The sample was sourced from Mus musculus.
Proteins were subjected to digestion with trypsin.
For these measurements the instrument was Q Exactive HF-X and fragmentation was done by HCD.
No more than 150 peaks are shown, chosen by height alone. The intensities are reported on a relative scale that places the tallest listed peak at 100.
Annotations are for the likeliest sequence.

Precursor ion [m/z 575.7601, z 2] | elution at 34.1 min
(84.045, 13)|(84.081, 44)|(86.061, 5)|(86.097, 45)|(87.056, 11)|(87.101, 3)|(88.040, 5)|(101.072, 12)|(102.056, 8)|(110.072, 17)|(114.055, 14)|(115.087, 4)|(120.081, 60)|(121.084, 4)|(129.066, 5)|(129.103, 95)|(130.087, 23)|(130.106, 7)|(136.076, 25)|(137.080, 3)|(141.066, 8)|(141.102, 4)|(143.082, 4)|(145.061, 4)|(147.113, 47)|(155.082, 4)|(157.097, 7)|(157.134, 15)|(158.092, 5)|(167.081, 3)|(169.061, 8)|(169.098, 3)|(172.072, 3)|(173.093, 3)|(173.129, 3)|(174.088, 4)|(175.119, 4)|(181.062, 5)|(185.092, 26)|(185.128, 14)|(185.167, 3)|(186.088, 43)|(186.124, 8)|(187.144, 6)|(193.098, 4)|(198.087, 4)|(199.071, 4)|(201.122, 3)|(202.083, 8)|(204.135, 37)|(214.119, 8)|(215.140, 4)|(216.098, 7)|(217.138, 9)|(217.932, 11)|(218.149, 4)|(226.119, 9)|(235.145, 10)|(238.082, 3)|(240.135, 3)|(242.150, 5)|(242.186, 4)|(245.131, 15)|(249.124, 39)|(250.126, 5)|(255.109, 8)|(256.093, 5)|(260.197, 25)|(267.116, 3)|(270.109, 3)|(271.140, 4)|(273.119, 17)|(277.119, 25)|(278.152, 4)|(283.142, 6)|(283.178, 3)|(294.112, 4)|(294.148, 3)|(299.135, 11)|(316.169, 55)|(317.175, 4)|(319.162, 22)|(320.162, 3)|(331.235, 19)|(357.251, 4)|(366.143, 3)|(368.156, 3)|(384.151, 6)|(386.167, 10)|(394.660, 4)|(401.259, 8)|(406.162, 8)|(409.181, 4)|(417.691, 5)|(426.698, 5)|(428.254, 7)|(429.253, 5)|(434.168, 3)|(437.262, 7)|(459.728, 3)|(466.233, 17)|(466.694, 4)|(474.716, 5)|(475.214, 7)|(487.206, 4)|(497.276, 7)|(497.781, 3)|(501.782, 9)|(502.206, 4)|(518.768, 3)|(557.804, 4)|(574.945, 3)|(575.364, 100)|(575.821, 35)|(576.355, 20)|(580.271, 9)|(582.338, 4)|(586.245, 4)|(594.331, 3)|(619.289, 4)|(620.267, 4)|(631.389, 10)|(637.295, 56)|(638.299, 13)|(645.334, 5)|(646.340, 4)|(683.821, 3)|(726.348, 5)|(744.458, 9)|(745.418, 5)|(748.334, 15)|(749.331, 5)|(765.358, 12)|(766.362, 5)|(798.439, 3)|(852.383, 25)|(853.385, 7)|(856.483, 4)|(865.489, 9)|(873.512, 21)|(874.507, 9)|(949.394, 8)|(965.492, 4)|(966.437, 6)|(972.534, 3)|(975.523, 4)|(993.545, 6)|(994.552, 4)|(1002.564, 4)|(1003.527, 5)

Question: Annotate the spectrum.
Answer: 147.113 -> y1, 204.135 -> y2, 319.162 -> y3, 466.233 -> y4, 580.271 -> y5, 637.295 -> y6, 765.358 -> y7, 852.383 -> y8, 426.698 -> y8++, 966.437 -> y9, 114.055 -> b1, 185.092 -> b2, 299.135 -> b3, 386.167 -> b4, 129.103 -> y1-H2O, 130.087 -> y1-NH3, 186.124 -> y2-H2O, 619.289 -> y6-H2O, 620.267 -> y6-NH3, 748.334 -> y7-NH3, 417.691 -> y8-H2O++, 949.394 -> y9-NH3, 474.716 -> y9-H2O++, 167.081 -> b2-H2O, 368.156 -> b4-H2O, 86.061 -> a1, 157.097 -> a2, 271.140 -> a3, 255.109 -> internal ANS-H2O, 273.119 -> internal ANS, 434.168 -> internal GNFD, 84.045 -> immonium Q-NH3, 84.081 -> immonium K-NH3, 87.056 -> immonium N, 88.040 -> immonium D, 101.072 -> immonium Q, 120.081 -> immonium F, 121.084 -> immonium F isotope, 130.106 -> y1-H2O isotope, 320.162 -> y3 isotope, 638.299 -> y6 isotope, 749.331 -> y7-NH3 isotope, 766.362 -> y7 isotope, 853.385 -> y8 isotope

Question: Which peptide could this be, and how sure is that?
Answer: (ac)-AANSQGNFDGK
Posterior probability: 99%

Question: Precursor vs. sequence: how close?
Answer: Taking 575.7598 as the calculated m/z, the error equals +0.5 ppm.

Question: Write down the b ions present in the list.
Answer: b1, b2, b3 and b4.

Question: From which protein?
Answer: FUN14 domain-containing protein 2 (Fundc2, Q9D6K8), residues 2 to 12.